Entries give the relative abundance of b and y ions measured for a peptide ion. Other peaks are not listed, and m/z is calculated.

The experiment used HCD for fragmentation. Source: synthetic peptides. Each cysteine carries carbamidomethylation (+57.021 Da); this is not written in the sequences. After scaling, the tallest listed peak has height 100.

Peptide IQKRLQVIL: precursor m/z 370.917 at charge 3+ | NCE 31
132.102 | 100 [y1+];
242.150 | 39 [b2+];
245.186 | 6 [y2+];
320.219 | 5 [b5++];
370.245 | 5 [b3+];
384.248 | 22 [b6++];
433.782 | 39 [b7++];
490.324 | 4 [b8++];
526.346 | 13 [b4+];
639.430 | 10 [b5+];
767.489 | 31 [b6+];
866.557 | 27 [b7+]

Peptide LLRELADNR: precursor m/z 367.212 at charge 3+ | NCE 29
175.119 | 12 [y1+];
256.663 | 3 [b4++];
289.162 | 100 [y2+];
383.277 | 5 [b3+];
404.189 | 26 [y3+];
437.230 | 23 [y7++];
475.226 | 27 [y4+];
493.773 | 75 [y8++];
512.319 | 19 [b4+];
588.310 | 4 [y5+];
625.403 | 11 [b5+];
717.353 | 7 [y6+]

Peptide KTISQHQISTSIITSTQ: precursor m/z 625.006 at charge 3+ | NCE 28
147.076 | 100 [y1+];
248.124 | 44 [y2+];
335.156 | 8 [y3+];
412.225 | 9 [b7++];
436.204 | 6 [y4+];
468.767 | 7 [b8++];
512.283 | 4 [b9++];
549.288 | 3 [y5+];
558.325 | 2 [b5+];
562.807 | 5 [b10++];
606.323 | 32 [b11++];
662.865 | 57 [b12++];
695.383 | 6 [b6+];
719.407 | 48 [b13++];
769.930 | 26 [b14++];
813.446 | 7 [b15++];
823.442 | 2 [b7+];
863.970 | 13 [b16++];
936.526 | 4 [b8+];
1023.558 | 2 [b9+];
1124.606 | 1 [b10+];
1211.638 | 2 [b11+];
1324.722 | 3 [b12+]

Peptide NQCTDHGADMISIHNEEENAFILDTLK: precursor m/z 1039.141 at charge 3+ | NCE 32
147.113 | 78 [y1+];
243.109 | 71 [b2+];
260.197 | 45 [y2+];
361.245 | 72 [y3+];
403.139 | 29 [b3+];
476.271 | 71 [y4+];
500.183 | 27 [b9++];
589.356 | 78 [y5+];
619.214 | 16 [b5+];
665.761 | 11 [b12++];
702.440 | 29 [y6+];
756.273 | 48 [b6+];
790.833 | 29 [b14++];
813.294 | 17 [b7+];
836.912 | 65 [y14++];
847.854 | 32 [b15++];
849.508 | 33 [y7+];
884.332 | 24 [b8+];
912.375 | 27 [b16++];
920.545 | 12 [y8+];
936.971 | 10 [y16++];
976.897 | 36 [b17++];
999.358 | 65 [b9+];
1034.588 | 25 [y9+];
1041.418 | 28 [b18++];
1098.439 | 38 [b19++];
1130.399 | 34 [b10+];
1133.958 | 100 [b20++];
1163.631 | 41 [y10+];
1180.576 | 21 [y21++];
1207.492 | 67 [b21++];
1243.483 | 35 [b11+];
1249.105 | 16 [y22++];
1264.034 | 17 [b22++];
1292.673 | 33 [y11+];
1330.515 | 32 [b12+];
1378.090 | 11 [b24++];
1421.716 | 34 [y12+];
1428.614 | 14 [b25++];
1437.158 | 9 [y25++];
1443.599 | 39 [b13+];
1535.759 | 66 [y13+]

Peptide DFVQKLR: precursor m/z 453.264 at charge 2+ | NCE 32
175.119 | 23 [y1+];
263.103 | 52 [b2+];
272.682 | 4 [y4++];
288.203 | 15 [y2+];
322.216 | 23 [y5++];
362.171 | 6 [b3+];
395.750 | 17 [y6++];
416.298 | 41 [y3+];
544.357 | 100 [y4+];
643.425 | 76 [y5+]

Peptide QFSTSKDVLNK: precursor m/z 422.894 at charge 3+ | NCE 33
147.113 | 63 [y1+];
187.624 | 2 [y3++];
261.156 | 100 [y2+];
276.134 | 4 [b2+];
358.719 | 14 [y6++];
374.240 | 65 [y3+];
402.235 | 39 [y7++];
452.759 | 31 [y8++];
473.308 | 33 [y4+];
496.275 | 49 [y9++];
560.785 | 4 [b10++];
569.809 | 8 [y10++];
588.335 | 76 [y5+];
716.430 | 16 [y6+];
803.462 | 29 [y7+];
904.510 | 4 [y8+]